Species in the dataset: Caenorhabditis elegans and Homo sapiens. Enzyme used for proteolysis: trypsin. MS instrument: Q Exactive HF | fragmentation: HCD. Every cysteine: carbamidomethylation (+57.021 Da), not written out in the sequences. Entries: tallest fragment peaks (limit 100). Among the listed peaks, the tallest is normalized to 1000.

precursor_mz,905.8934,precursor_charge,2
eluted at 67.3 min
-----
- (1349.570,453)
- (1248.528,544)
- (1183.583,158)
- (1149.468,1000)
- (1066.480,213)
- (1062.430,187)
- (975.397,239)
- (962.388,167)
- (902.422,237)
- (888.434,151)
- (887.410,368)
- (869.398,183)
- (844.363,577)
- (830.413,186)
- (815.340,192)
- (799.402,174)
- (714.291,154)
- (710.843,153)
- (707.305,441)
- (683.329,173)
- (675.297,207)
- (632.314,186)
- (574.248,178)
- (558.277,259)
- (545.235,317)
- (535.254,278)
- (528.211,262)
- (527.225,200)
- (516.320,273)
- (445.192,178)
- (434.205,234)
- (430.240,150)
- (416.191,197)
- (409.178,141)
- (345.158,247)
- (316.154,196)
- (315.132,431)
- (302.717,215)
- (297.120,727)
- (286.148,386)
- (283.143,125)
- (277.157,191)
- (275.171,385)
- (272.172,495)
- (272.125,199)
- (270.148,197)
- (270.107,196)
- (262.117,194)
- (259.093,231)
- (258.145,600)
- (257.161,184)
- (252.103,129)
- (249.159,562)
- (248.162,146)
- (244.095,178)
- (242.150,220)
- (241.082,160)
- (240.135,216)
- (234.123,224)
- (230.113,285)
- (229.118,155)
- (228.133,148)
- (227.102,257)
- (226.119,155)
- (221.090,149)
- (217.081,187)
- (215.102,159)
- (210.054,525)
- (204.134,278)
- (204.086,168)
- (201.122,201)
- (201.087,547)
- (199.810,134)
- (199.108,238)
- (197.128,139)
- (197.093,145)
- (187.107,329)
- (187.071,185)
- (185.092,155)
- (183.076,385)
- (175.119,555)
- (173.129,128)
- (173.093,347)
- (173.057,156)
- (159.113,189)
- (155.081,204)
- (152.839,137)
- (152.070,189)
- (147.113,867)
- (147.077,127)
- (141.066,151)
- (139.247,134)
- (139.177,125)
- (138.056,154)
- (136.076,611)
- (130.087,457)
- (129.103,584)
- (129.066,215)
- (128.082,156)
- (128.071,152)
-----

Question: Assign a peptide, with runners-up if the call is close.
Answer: EANFTVSSMHGDMEQK, secure

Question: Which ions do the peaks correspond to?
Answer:
* 129.103 = y1-H2O
* 130.087 = y1-NH3
* 147.113 = y1
* 173.093 = a2
* 183.076 = b2-H2O
* 201.087 = b2
* 257.161 = y2-H2O
* 258.145 = y2-NH3
* 275.171 = y2
* 297.120 = b3-H2O
* 315.132 = b3
* 434.205 = internal-ANFT
* 535.254 = y4
* 545.235 = b5-H2O
* 675.297 = y12²⁺
* 707.305 = y6
* 844.363 = y7
* 975.397 = y8
* 1062.430 = y9
* 1149.468 = y10
* 1248.528 = y11
* 1349.570 = y12

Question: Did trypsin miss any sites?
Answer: None.

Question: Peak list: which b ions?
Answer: b2 and b3.